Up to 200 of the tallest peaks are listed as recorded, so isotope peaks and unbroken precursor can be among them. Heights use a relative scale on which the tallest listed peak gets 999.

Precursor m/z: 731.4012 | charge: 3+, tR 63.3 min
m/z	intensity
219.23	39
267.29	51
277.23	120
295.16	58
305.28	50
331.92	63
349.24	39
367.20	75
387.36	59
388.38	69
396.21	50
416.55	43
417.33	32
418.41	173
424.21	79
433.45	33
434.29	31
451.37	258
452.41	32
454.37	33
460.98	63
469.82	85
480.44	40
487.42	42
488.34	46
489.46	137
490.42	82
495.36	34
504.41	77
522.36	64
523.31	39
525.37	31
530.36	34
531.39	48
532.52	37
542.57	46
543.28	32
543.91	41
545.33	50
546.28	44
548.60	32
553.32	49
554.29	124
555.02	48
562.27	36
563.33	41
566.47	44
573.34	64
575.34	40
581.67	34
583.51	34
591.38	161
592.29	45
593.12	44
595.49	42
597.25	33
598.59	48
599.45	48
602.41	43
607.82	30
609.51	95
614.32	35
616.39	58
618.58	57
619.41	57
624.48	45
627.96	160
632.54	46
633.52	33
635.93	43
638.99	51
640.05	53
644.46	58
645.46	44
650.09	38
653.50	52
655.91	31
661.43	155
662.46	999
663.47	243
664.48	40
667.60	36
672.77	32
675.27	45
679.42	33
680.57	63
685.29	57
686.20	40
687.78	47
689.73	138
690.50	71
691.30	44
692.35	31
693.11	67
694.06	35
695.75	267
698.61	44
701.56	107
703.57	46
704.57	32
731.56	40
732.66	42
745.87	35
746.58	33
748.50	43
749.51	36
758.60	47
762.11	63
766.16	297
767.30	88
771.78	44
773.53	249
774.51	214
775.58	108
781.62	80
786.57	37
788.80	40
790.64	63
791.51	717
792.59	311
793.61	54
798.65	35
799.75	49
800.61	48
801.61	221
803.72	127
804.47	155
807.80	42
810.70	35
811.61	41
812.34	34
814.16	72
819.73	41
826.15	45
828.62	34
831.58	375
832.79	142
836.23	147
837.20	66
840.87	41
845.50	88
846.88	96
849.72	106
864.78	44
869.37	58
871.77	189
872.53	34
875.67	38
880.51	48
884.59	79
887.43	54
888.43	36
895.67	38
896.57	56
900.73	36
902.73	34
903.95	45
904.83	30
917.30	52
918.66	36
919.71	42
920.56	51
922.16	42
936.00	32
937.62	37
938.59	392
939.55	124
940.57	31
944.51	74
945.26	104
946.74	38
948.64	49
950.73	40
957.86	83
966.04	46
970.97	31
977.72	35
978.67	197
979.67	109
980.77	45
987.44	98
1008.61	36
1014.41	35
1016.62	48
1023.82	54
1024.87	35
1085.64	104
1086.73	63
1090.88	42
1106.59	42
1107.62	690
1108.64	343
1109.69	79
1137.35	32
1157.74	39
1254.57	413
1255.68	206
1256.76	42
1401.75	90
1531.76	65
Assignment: unassigned

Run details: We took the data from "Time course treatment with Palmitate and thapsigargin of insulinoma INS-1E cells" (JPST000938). Organism: Rattus rattus. Conditions of this sample: material: INS-1E insulinoma cells; strain: INS-1E. Protein digestion was performed with trypsin. Instrument: LTQ Orbitrap Velos, CID. Fragment tolerance: 0.5 m/z.